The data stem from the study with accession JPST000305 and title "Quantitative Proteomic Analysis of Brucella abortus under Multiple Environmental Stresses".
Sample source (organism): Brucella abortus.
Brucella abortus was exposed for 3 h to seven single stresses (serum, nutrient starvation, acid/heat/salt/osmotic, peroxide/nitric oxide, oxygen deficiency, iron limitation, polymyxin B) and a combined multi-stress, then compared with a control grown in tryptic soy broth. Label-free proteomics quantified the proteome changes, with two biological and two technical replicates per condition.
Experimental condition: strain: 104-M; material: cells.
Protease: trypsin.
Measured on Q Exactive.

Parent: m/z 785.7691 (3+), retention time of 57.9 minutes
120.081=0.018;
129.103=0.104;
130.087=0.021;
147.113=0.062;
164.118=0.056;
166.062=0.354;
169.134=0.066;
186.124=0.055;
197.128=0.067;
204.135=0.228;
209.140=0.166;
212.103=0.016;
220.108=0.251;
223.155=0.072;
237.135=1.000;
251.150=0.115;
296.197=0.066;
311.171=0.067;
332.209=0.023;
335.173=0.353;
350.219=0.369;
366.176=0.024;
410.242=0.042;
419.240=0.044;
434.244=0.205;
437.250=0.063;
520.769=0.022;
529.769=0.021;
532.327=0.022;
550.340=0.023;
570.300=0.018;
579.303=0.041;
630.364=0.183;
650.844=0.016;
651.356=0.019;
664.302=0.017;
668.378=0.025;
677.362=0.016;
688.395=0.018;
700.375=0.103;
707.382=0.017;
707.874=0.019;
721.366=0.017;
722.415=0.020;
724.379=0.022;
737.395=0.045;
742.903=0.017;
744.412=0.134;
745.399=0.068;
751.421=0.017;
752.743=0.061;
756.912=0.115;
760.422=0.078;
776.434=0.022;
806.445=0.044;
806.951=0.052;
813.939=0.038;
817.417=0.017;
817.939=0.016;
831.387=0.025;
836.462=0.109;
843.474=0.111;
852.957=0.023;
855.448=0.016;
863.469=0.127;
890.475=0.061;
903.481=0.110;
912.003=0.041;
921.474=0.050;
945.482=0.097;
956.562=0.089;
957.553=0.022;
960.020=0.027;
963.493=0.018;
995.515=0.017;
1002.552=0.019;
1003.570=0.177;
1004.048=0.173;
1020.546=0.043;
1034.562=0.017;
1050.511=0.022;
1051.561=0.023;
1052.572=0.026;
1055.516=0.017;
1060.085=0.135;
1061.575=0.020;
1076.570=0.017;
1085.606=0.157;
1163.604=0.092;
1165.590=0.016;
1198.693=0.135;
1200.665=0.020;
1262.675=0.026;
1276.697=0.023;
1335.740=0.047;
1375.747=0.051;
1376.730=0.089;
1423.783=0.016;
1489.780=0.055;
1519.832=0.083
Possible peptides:
1. VHLSLTANPSHLEIVNPVVMGK (0.99)
Share of listed intensity explained: 71%; Cleavages seen: 20 of 21; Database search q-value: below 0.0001; Protein match: 2-oxoglutarate dehydrogenase E1 component (sucA, Q57AX5); Position in protein: 359-380; Precursor neutral mass: 2354.285 Da; Order not shown by the fragments: P9-S10
Identified fragments: [(147.113, "y1"), (204.135, "y2"), (335.173, "y3"), (434.244, "y4"), (630.364, "y6"), (744.412, "y7"), (843.474, "y8"), (956.562, "y9"), (1085.606, "y10"), (1198.693, "y11"), (1335.740, "y12"), (668.378, "y12++"), (1519.832, "y14"), (760.422, "y14++"), (852.957, "y16++"), (903.481, "y17++"), (960.020, "y18++"), (1060.085, "y20++"), (752.743, "y21+++"), (237.135, "b2"), (350.219, "b3"), (437.250, "b4"), (550.340, "b5"), (722.415, "b7"), (836.462, "b8"), (1020.546, "b10"), (579.303, "b11++"), (700.375, "b13++"), (756.912, "b14++"), (806.445, "b15++"), (863.469, "b16++"), (912.003, "b17++"), (1076.570, "b20++"), (129.103, "y1-H2O"), (130.087, "y1-NH3"), (186.124, "y2-H2O"), (751.421, "y14-H2O++"), (1051.561, "y20-NH3++"), (332.209, "b3-H2O"), (419.240, "b4-H2O"), (532.327, "b5-H2O"), (1002.552, "b10-H2O"), (570.300, "b11-H2O++"), (209.140, "a2"), (169.134, "internal-PV-CO"), (197.128, "internal-PV"), (212.103, "internal-NP"), (223.155, "internal-HL-CO"), (251.150, "internal-HL"), (296.197, "internal-PVV"), (311.171, "internal-VNP"), (410.242, "internal-VNPV"), (677.362, "internal-PSHLEI"), (806.951, "b15++ iso1")]